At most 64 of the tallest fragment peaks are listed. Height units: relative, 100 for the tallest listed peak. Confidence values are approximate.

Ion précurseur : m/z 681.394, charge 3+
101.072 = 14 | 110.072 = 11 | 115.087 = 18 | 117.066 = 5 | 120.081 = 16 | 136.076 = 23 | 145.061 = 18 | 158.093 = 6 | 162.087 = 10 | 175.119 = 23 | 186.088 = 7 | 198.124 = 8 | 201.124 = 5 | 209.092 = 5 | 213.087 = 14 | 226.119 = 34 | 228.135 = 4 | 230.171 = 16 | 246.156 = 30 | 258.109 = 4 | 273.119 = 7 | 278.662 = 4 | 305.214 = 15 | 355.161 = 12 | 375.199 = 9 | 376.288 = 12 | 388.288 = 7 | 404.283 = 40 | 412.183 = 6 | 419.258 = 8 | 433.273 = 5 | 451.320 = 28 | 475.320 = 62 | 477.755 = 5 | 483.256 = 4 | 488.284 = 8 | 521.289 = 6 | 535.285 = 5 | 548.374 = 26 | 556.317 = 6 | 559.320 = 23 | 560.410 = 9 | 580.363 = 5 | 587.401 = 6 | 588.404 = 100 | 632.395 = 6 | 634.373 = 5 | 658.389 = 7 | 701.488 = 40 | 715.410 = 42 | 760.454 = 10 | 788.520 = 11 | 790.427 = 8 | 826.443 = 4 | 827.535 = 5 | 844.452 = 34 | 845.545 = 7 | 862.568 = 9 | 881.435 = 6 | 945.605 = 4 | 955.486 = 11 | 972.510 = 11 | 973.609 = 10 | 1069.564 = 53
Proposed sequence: [TMTpro]-VALLSGQPQEGVAIEAR (0.99)
Modifications: a TMTpro tag on the N-terminus
Elemental formula: C83[13C]7H153N23[15N]2O28
Calculated monoisotopic mass: 2041.1492 Da
Share of listed intensity explained: 73%
Cleavages seen: 16 of 16
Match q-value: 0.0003
Precursor neutral mass: 2041.160 Da
Fragment matches:
- 101.072: imm(Q)
- 117.066: int(SG-CO)
- 145.061: int(SG)
- 158.093: y1-NH3+
- 175.119: y1+
- 186.088: int(GQ)
- 198.124: int(QP-CO)
- 201.124: int(LS)
- 226.119: int(QP)
- 228.135: int(GVA)
- 246.156: y2+
- 258.109: int(QE)
- 273.119: int(SGQ)
- 305.214: cleaved tag
- 355.161: int(PQE)
- 375.199: y3+
- 376.288: a1+
- 404.283: b1+
- 412.183: int(PQEG)
- 475.320: b2+
- 477.755: y9-H2O++
- 488.284: y4+
- 535.285: y10++
- 559.320: y5+
- 560.410: a3+
- 588.404: b3+
- 658.389: y6+
- 701.488: b4+
- 715.410: y7+
- 788.520: b5+
- 826.443: y8-H2O+
- 827.535: b6-H2O+
- 844.452: y8+
- 845.545: b6+
- 945.605: a7+
- 955.486: y9-NH3+
- 972.510: y9+
- 973.609: b7+
- 1069.564: y10+

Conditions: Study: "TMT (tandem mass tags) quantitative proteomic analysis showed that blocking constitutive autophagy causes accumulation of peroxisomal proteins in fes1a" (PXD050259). Derived from Arabidopsis thaliana. Conditions of this sample: material: seedlings; medium: MS solid medium. Digestion: trypsin. Instrument: Q Exactive HF, HCD.